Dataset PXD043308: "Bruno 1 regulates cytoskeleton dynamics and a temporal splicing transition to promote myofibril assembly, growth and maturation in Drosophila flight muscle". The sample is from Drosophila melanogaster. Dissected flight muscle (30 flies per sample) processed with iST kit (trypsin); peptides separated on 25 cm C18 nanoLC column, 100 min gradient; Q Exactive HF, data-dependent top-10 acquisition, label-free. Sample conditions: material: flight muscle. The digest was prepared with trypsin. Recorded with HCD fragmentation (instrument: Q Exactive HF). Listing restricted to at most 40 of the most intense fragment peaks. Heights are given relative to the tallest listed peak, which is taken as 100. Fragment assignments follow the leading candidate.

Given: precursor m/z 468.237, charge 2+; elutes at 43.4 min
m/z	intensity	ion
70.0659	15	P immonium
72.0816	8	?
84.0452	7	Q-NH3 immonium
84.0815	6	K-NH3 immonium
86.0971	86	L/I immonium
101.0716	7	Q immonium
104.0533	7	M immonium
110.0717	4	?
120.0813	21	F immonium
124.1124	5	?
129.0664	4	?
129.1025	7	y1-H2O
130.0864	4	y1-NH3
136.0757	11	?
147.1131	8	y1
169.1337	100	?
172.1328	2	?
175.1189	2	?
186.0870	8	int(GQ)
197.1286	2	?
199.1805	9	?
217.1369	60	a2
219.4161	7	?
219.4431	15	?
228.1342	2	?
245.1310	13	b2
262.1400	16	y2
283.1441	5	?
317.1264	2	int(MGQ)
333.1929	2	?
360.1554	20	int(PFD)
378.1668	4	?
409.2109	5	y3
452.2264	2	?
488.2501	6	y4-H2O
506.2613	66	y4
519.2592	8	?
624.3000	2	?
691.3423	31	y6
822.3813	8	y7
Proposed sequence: LMGQPFDK (confident)
Molecular formula: C42H66N10O12S
Calculated monoisotopic mass: 934.4582 Da
Cleavages seen: 6 of 7
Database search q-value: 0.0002
Source protein: Troponin C, isoform 3 (TpnC73F, P47949)
Protein positions: 42-49
Observed mass: 934.459 Da